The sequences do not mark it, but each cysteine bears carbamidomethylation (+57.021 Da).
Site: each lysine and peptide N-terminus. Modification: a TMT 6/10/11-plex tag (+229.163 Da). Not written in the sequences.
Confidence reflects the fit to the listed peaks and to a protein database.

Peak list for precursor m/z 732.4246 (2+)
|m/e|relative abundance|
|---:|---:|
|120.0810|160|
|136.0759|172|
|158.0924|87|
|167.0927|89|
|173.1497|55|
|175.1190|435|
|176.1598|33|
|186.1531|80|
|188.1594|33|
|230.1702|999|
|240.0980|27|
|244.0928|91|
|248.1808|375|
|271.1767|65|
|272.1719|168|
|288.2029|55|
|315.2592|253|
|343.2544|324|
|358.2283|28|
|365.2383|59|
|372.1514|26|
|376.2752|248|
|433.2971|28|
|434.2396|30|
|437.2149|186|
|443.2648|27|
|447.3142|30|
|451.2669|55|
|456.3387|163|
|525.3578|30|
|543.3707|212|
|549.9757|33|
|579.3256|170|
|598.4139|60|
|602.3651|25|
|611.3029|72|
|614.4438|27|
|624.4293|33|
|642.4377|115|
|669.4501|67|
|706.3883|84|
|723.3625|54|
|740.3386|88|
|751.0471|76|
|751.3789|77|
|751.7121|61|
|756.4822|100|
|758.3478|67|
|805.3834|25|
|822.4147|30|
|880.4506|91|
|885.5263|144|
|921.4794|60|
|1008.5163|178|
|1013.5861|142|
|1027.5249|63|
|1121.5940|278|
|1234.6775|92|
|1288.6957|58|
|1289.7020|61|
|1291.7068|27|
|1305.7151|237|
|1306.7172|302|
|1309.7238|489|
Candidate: LLSVNEQYIR
Posterior probability: 99%
Calculated monoisotopic mass: 1462.8347 Da
Precursor mass error: -0.0 ppm
Bonds covered: 9 of 9
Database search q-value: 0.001
Source protein: SRSF protein kinase 1 (SRPK1, Q96SB4)
Location: 220-229
Termini: one end was not made by the enzyme
Order not fixed by the main ion series: none
Fragment ions: 230.1702 = intact tag, 175.1190 = y1, 343.2544 = b1, 1121.5940 = y9, 315.2592 = a1, 543.3707 = b3, 1008.5163 = y8, 136.0759 = imm(Y), 579.3256 = y4, 456.3387 = b2, 885.5263 = b6, 1013.5861 = b7, 642.4377 = b4, 756.4822 = b5, 158.0924 = y1-NH3, 271.1767 = y2-NH3, 921.4794 = y7, 451.2669 = y3, 288.2029 = y2, 624.4293 = b4-H2O, 822.4147 = y6, 525.3578 = b3-H2O, 434.2396 = y3-NH3, 614.4438 = a4, 372.1514 = int NEQ, 805.3834 = y6-NH3

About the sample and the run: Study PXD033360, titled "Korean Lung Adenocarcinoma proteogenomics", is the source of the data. The sample derives from Homo sapiens. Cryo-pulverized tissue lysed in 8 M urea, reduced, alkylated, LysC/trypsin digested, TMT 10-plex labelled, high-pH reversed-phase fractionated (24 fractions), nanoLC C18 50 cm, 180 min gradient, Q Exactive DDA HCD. The sample: material: lung tissue; clinical group: never-smoker lung adenocarcinoma without EGFR or ALK alteration; extract: tryptic peptides, high-pH reversed-phase fraction, global proteome; fraction: 11. Digestion of the proteins employed trypsin. Peptides were fragmented with HCD and the spectra were recorded on Q Exactive.